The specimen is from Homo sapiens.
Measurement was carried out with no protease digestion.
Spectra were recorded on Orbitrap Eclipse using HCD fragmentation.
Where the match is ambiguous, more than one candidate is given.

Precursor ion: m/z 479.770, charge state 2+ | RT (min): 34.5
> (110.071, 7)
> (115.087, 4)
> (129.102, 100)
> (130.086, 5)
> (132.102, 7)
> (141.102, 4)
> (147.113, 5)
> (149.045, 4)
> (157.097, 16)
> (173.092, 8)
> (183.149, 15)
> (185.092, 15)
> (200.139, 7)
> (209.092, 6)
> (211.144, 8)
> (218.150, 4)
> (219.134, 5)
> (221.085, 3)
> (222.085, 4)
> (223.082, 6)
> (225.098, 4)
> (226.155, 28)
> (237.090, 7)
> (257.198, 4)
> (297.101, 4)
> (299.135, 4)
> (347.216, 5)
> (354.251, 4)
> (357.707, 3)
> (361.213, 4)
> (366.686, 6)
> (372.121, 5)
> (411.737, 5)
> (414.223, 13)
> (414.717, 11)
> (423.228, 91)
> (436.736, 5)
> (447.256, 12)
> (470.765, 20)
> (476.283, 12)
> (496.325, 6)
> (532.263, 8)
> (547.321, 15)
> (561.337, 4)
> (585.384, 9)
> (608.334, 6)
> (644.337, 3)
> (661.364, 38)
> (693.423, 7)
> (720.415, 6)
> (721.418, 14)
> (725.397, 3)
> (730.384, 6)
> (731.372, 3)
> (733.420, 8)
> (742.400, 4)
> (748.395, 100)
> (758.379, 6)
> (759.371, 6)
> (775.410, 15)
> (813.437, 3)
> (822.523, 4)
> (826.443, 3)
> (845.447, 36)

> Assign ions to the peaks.
132.10 -> y1 +L, 219.13 -> y2 +S, 476.28 -> y4 +TR, 547.32 -> y5 +A, 661.36 -> y6 +N, 748.40 -> y7 +S, 845.45 -> y8 +P, 423.23 -> y8++, 211.14 -> b2 +LP, 414.22 -> b8++, 644.34 -> y6-NH3, 730.38 -> y7-H2O, 731.37 -> y7-NH3, 414.72 -> y8-NH3++, 183.15 -> a2, 470.77 -> precursor-H2O++, 157.10 -> internal PS-CO, 173.09 -> internal AT, 185.09 -> internal PS, 299.14 -> internal PSN

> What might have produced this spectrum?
{"LPSNATRSL": "near certain, 99%"}

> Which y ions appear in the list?
y1, y2, y4, y5, y6, y7 and y8.

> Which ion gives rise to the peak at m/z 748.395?
m/z 748.395: y7, the last 7 residues (SNATRSL), charge 1+.

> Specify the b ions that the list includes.
b2 and b8.